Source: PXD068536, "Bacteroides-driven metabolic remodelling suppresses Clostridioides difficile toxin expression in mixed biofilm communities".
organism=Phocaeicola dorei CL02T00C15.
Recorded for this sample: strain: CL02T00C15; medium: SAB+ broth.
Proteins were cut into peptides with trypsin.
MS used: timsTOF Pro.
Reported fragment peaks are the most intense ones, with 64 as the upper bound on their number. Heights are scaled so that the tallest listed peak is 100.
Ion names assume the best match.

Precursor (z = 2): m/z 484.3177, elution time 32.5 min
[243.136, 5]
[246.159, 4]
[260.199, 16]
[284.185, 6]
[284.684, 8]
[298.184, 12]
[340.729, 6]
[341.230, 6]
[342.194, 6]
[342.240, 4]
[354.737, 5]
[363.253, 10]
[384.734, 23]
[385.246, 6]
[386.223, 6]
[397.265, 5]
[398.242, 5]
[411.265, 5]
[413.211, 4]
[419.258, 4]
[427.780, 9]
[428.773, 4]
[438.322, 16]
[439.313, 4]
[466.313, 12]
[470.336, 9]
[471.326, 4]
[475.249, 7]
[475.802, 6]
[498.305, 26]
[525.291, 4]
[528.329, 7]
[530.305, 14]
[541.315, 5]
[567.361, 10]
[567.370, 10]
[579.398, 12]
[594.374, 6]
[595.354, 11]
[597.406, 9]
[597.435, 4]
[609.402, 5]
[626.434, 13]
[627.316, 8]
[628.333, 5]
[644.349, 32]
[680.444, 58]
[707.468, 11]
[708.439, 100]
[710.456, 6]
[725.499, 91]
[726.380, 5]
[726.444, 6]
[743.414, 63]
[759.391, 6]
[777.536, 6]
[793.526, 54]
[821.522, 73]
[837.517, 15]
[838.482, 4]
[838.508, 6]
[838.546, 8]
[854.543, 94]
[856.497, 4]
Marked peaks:
m/z 260.199: y2 +LK
m/z 470.336: y4 +PI
m/z 626.434: y5 +R
m/z 725.499: y6 +V
m/z 363.253: y6++
m/z 854.543: y7 +E
m/z 427.780: y7++
m/z 243.136: b2 +IE
m/z 498.305: b4 +VR
m/z 595.354: b5 +P
m/z 298.184: b5++
m/z 708.439: b6 +I
m/z 821.522: b7 +L
m/z 411.265: b7++
m/z 609.402: y5-NH3
m/z 354.737: y6-NH3++
m/z 837.517: y7-NH3
m/z 419.258: y7-NH3++
m/z 567.361: a5
m/z 680.444: a6
m/z 793.526: a7
m/z 475.802: precursor-NH3++
m/z 466.313: internal VRPI
Candidates, best first: {"IEVRPILK": 0.99}
Mods: none; Backbone bonds with an ion: 7 of 7; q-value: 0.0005; Measured neutral mass: 966.621 Da; Order taken from the database: none
Likely co-fragmented peptide: LIVNGNAIR, 2+, precursor 485.30. Ions: y5 530.305, y6 644.349, y7 743.414, y8 856.497